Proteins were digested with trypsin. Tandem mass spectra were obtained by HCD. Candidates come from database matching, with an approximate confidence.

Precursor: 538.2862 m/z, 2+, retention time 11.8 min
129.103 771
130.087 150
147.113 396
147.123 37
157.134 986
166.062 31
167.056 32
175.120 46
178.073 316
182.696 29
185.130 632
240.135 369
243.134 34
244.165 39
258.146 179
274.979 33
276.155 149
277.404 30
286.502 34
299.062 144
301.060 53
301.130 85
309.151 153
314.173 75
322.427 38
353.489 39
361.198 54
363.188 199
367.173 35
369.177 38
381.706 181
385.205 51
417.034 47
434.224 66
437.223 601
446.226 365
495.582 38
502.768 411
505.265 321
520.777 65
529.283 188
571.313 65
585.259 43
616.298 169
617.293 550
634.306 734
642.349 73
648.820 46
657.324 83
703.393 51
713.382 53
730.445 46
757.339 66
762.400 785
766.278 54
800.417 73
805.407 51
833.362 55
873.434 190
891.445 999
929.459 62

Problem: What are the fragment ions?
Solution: 147.113 (y1) | 276.155 (y2) | 363.188 (y3) | 434.224 (y4) | 505.265 (y5) | 634.306 (y6) | 762.400 (y7) | 381.706 (y7++) | 891.445 (y8) | 446.226 (y8++) | 502.768 (y9++) | 185.130 (b2) | 314.173 (b3) | 571.313 (b5) | 642.349 (b6) | 713.382 (b7) | 800.417 (b8) | 929.459 (b9) | 129.103 (y1-H2O) | 130.087 (y1-NH3) | 258.146 (y2-H2O) | 616.298 (y6-H2O) | 873.434 (y8-H2O) | 437.223 (y8-H2O++) | 157.134 (a2) | 529.283 (p-H2O++) | 243.134 (internal-LE)

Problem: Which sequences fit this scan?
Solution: ALEKEAASEK [0.99]

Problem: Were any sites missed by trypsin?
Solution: 1 altogether: after K4.

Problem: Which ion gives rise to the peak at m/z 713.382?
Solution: Peak m/z 713.382 -> b7: the first 7 residues (ALEKEAA), charge 1+.